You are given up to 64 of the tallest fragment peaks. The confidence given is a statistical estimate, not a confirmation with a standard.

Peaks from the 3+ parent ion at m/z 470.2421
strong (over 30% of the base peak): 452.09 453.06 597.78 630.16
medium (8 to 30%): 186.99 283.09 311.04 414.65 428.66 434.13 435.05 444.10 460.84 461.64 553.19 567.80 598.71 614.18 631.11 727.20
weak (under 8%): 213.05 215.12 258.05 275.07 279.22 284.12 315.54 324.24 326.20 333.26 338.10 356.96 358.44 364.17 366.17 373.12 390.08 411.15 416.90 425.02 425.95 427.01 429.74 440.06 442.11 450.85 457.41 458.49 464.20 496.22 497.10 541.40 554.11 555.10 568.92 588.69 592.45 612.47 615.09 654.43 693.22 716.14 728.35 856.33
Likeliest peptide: TLLHDLYYDQK
ID confidence: 99%
Other contenders: none
Modified residues: none | Molecular formula: C65H97N15O20 | Calculated mass: 1407.7034 Da | Share of listed intensity explained: 31% | Bonds covered: 6 of 10 | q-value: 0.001 | Protein: Transaldolase (KP509_30G056600, A0A8T2R3M2) | Observed mass: 1407.704 Da | Residues whose order the peaks leave open: L3-L6, Q10-K11
Peaks accounted for:
y2	275.07
y3	390.08
y4	553.19
y5	716.14
y9^2	597.78
y10^2	654.43
b2	215.12
b6	693.22
b7	856.33
b7^2	428.66
b9^2	567.80
a2	186.99
y4 iso1	554.11

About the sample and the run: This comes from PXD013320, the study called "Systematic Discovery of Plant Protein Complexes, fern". The biological source of the sample is Ceratopteris richardii. Experimental condition: run type: fraction series; material: frond extract; extract: native extract, size exclusion chromatography. Proteins were subjected to digestion with trypsin. Data acquired on Orbitrap Fusion. Fragment masses are of low resolution, good to about 0.5 m/z.